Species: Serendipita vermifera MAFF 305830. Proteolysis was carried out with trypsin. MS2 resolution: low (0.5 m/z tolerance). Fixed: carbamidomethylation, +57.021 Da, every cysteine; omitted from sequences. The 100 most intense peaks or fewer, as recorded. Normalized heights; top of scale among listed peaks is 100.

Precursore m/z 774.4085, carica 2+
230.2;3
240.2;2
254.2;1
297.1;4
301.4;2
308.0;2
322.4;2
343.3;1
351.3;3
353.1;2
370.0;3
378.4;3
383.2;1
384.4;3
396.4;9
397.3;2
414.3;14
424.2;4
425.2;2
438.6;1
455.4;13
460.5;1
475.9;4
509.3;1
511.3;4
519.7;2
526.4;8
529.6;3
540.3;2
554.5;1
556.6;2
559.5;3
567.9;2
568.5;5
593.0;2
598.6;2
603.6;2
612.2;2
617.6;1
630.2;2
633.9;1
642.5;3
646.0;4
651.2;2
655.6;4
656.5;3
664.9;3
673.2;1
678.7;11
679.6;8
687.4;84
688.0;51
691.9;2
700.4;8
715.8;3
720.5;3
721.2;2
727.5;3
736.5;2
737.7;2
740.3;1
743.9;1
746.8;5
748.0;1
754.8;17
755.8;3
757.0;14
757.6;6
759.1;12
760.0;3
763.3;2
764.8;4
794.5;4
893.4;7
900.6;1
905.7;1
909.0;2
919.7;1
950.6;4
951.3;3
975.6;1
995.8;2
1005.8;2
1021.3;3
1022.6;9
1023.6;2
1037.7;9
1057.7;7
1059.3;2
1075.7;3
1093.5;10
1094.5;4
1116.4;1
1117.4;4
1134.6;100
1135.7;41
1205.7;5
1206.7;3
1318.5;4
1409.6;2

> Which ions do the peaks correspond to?
- y2 +PN, 230.2
- y4 +PK, 455.4
- y5 +A, 526.4
- y6 +E, 655.6
- y7 +V, 754.8
- y9 +PV, 950.6
- y9²⁺, 475.9
- y10 +S, 1037.7
- y11 +P, 1134.6
- y11²⁺, 567.9
- y12 +A, 1205.7
- y12²⁺, 603.6
- y14²⁺ +PA, 687.4
- b5, 414.3
- b6 +P, 511.3
- b9 +SPV, 794.5
- b10 +V, 893.4
- b11 +E, 1022.6
- b12 +A, 1093.5
- y14-H2O²⁺, 678.7
- b5-H2O, 396.4
- b12-H2O, 1075.7
- b5-H2O iso1, 397.3
- y7 iso1, 755.8
- b11 iso1, 1023.6
- b12 iso1, 1094.5
- y11 iso1, 1135.7
- y12 iso1, 1206.7

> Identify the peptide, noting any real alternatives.
  SSPAAPSPVVEAPKPN (secure, 99%)

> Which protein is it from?
Hyaluronan/mRNA-binding protein domain-containing protein (M408DRAFT_297738, A0A0C3APM0), residues 22 to 37.

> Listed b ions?
b5, b6, b9, b10, b11 and b12.